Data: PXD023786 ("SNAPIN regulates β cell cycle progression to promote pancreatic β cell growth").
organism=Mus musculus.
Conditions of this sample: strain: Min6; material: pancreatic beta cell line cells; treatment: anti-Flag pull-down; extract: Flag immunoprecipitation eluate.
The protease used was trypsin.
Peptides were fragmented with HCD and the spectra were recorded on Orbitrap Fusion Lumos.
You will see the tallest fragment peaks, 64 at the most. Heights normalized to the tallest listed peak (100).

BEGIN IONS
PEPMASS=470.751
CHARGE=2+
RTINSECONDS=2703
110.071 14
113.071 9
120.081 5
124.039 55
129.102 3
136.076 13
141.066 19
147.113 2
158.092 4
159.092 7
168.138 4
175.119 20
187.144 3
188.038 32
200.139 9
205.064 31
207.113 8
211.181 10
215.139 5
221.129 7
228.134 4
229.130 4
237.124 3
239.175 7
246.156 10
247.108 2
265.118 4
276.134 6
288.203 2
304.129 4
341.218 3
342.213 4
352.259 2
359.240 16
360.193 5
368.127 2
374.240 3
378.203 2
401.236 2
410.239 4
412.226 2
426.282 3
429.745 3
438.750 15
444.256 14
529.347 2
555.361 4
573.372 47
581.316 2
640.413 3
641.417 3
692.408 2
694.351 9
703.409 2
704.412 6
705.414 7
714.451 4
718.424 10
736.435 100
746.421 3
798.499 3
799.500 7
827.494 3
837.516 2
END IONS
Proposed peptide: GM(+15.99)YTLLAR
Assignment confidence: high, 99%
Calculated monoisotopic mass: 939.4848 Da; Share of listed intensity explained: 54%; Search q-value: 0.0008; Protein match: BLOC-1-related complex subunit 6 (Borcs6, Q9D6W8); Location: 320-327; Organism: Mus musculus; Precursor neutral mass: 939.487 Da
Assignments:
ion	m/z
imm(Y)	136.08
b2-CH4SO	141.07
y1-NH3	158.09
y1	175.12
int. TL-CO	187.14
b2	205.06
int. TL	215.14
y2-NH3	229.13
int. YT-CO	237.12
y2	246.16
int. YT-H2O	247.11
int. YT	265.12
b3-CH4SO	304.13
y3-NH3	342.21
y3	359.24
int. YTL-H2O	360.19
b3	368.13
int. YTL	378.20
p-CH4SO^2+	438.75
y5-H2O	555.36
y5	573.37
y6-H2O	718.42
y6	736.44
Probably mixed in: RVGIITWHPTAR, 3+, precursor 469.61. Ions: b4 426.28, y4 444.26, y5 581.32, b6 640.41